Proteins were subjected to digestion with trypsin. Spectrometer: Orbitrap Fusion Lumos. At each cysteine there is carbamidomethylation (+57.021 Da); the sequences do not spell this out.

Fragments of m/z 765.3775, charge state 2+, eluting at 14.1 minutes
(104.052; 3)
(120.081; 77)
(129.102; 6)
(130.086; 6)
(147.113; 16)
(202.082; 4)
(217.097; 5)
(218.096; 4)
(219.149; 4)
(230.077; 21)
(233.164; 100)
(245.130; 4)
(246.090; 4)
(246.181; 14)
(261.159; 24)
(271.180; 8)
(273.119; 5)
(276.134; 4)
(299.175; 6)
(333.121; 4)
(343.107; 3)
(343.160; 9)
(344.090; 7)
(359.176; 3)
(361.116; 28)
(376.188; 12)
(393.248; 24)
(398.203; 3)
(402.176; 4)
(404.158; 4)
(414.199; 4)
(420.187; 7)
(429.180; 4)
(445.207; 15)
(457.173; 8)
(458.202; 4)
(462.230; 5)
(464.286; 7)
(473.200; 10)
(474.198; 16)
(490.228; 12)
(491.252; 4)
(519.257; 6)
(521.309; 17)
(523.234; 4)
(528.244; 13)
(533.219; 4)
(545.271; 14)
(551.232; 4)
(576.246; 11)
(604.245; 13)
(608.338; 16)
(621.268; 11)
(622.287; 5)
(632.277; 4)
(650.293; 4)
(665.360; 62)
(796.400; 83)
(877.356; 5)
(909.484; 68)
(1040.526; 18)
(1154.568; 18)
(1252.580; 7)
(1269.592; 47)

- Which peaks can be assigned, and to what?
  M immonium at 104.052; F immonium at 120.081; y1-H2O at 129.102; y1-NH3 at 130.086; y1 at 147.113; int. GSG at 202.082; int. NM-CO at 218.096; int. DN at 230.077; a2 at 233.164; int. ML at 245.130; int. NM at 246.090; y2 at 246.181; b2 at 261.159; int. GSGA at 273.119; int. GAF at 276.134; int. MGSG at 333.121; int. IDN at 343.160; int. NML at 359.176; int. DNM at 361.116; b3 at 376.188; y3 at 393.248; a4 at 462.230; y4 at 464.286; b4-NH3 at 473.200; int. IDNM at 474.198; b4 at 490.228; y5 at 521.309; b5-NH3 at 604.245; y6 at 608.338; b5 at 621.268; y7 at 665.360; y8 at 796.400; y9 at 909.484; y10 at 1040.526; y11 at 1154.568; y12 at 1269.592

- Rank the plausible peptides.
  FIDNMLMGSGAFVK
Match confidence: 0.99
Close rivals: none in contention

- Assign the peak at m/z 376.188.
  m/z 376.188 is identified as b3, representing the first 3 residues (FID), charge 1+.

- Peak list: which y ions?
  y1, y2, y3, y4, y5, y6, y7, y8, y9, y10, y11 and y12.

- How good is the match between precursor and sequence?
  The m/z calculates to 765.3782, so the error is -0.9 ppm.